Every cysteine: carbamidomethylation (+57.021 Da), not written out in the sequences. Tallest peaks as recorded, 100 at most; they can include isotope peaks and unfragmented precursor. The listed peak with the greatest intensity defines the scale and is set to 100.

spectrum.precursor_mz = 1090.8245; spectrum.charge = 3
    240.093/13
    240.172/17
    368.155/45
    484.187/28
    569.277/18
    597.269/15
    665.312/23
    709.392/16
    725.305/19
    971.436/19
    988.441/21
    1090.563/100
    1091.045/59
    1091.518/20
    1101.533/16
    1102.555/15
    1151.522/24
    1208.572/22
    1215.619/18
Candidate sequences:
  (pyro)-QQQLEDMIIDSLQWDDHREETEELMR | 0.60
  anything else | 0.40
Marked peaks: b3 at 368.155; y10²⁺ at 665.312; b6 at 725.305; y18²⁺ at 1151.522

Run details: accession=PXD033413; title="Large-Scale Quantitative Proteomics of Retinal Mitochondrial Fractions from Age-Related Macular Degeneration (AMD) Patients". The sample derives from Homo sapiens. The sample: material: retinal pigment epithelium, organelle-enriched fraction; clinical group: early AMD (Minnesota Grading System stage 2). Protease for the digest: trypsin. Instrument used: Orbitrap Fusion Lumos.